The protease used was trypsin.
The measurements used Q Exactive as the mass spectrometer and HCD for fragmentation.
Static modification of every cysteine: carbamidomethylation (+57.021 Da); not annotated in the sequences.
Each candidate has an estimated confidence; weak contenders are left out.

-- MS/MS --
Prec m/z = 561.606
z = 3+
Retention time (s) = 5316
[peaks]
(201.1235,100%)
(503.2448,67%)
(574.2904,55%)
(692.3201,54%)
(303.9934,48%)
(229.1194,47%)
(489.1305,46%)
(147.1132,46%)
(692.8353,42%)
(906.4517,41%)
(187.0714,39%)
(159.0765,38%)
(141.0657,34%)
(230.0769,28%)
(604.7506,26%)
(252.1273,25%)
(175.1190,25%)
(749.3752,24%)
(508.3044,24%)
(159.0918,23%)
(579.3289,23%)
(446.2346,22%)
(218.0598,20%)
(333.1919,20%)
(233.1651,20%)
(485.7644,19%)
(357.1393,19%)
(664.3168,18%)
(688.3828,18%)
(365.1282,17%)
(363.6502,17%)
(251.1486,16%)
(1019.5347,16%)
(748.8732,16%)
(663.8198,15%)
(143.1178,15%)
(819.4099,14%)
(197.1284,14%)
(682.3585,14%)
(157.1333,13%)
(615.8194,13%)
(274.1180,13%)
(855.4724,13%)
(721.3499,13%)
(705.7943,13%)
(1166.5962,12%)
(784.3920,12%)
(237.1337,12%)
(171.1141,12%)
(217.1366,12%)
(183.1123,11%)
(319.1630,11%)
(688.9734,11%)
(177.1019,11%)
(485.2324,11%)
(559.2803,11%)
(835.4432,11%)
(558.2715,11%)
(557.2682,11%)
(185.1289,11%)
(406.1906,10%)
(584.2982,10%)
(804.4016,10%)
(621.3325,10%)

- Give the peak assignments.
  147.1132  y1 +K
333.1919  y2 +W
682.3585  y5 +YSV
819.4099  y6 +H
906.4517  y7 +S
1019.5347  y8 +L
1166.5962  y9 +F
663.8198  y10²⁺ +C
748.8732  y12²⁺ +IG
187.0714  b2 +GE
251.1486  y4-H2O²⁺
159.0765  a2
365.1282  internal-GCF
159.0918  imm(W)
664.3168  y10²⁺+i
749.3752  y12²⁺+i

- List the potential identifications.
  GEIGCFLSHYSVWK
ID confidence: 99%
Other possibilities: none found

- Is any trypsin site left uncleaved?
  It has none.